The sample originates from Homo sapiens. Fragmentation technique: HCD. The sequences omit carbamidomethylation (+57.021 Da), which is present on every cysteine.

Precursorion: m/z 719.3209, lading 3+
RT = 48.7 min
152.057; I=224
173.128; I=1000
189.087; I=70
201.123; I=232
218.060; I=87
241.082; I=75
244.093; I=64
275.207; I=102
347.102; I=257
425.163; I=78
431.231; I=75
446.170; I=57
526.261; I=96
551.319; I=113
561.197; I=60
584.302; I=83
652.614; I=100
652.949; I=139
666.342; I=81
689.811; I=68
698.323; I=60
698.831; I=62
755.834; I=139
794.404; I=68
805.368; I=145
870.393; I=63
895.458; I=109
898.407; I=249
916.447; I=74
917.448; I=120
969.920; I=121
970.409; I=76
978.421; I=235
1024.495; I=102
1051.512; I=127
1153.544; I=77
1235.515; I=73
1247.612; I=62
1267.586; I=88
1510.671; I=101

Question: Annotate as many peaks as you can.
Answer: 275.207 y2 +KK, 551.319 y4 +FE, 666.342 y5 +D, 794.404 y6 +Q, 895.458 y7 +T, 1024.495 y8 +E, 1153.544 y9 +E, 1267.586 y10 +N, 698.323 y11 2+ +Q, 1510.671 y12 +D, 755.834 y12 2+, 805.368 y13 2+ +V, 898.407 y15 2+ +GE, 978.421 y16 2+ +C, 652.614 y16 3+, 201.123 b2 +SL, 689.811 y11-NH3 2+, 969.920 y16-NH3 2+, 173.128 a2, 218.060 internal-CG, 244.093 internal-DQ, 347.102 internal-CGE, 446.170 internal-CGEV, 652.949 y16 3+ isotope

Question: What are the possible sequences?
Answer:
  SLCGEVDQNEETQDFEKK (very strong)